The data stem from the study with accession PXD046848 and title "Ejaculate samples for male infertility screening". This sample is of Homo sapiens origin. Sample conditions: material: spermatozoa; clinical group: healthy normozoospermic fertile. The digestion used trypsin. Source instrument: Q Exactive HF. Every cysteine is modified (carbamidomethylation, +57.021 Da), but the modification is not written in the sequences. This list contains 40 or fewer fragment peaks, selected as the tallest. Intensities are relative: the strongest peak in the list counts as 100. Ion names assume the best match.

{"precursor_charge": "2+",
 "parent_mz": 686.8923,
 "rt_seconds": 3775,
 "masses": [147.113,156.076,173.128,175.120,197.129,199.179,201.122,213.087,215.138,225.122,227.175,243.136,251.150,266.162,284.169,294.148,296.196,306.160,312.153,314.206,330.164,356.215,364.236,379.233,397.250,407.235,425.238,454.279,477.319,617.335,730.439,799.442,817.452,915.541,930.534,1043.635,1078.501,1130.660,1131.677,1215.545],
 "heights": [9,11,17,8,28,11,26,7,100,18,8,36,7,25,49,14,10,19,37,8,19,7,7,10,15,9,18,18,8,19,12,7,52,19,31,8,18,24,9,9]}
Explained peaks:
147.113: y1
284.169: y2
215.138: b2
266.162: y2-H2O
197.129: b2-H2O
312.153: b3-NH3
296.196: int(SIL-H2O)
314.206: int(SIL)
Candidates, best first:
* TLNFRGSILSHK [65%]
* ETLVLKLNATDR [15%]
The evidence is split between these peptides.